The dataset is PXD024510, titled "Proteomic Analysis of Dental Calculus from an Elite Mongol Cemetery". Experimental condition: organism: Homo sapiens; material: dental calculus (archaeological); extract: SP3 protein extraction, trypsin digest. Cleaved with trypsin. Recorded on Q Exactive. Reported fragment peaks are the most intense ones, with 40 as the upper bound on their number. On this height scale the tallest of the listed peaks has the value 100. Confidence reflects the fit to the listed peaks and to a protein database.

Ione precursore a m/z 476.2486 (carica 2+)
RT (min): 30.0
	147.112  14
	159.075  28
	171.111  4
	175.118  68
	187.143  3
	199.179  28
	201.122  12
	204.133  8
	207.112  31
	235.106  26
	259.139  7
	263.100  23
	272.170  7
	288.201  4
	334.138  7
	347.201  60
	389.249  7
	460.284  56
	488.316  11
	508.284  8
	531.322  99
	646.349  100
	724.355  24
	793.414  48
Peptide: ASFDAIATR
Probability: 0.99
Molecular formula: C41H66N12O14 | Error: +0.5 ppm | Intensity explained: 81% | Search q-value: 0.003 | Residues the ladder does not order: A1-S2, A7-T8
Fragment annotation: 159.075 = b2, 175.118 = y1, 207.112 = internal-SF-CO, 235.106 = internal-SF, 259.139 = y2-NH3, 263.100 = internal-FD, 334.138 = internal-FDA, 347.201 = y3, 460.284 = y4, 531.322 = y5, 646.349 = y6, 793.414 = y7